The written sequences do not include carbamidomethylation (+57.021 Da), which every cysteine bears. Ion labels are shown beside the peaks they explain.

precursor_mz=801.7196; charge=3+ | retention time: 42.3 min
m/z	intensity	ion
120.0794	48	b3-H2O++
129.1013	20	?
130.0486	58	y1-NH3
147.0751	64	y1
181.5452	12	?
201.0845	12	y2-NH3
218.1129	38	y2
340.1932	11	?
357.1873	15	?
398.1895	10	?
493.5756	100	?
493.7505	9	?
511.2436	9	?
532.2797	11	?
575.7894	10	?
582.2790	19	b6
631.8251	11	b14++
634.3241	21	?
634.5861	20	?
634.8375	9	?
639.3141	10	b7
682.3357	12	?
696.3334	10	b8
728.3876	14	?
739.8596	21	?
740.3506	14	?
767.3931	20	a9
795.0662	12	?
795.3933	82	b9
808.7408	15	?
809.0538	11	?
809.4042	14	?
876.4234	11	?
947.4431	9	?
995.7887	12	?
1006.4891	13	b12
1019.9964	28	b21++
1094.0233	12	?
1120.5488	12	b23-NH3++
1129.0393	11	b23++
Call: AGKGMHGGVPGGKQFIENGSEFAQ
Estimated confidence: 0.90
Next best: -
PTMs: none | Molecular formula: C104H159N31O33S | Calculated monoisotopic mass: 2402.1437 Da | Explained intensity: 51% | Source protein: Extracellular glycoprotein lacritin (LACRT, Q9GZZ8) | Residues: 102-125 | Order not shown by the fragments: A1-H6, P10-G12, K13-Q14, F15-E21

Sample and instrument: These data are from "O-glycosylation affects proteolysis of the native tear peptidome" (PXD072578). The sample under study is from Homo sapiens. The sample: material: tear fluid; extract: endogenous peptides (10 kDa filtrate). Data were acquired on peptides that had not been treated with a protease. Instrument: Orbitrap Eclipse; fragmentation: HCD.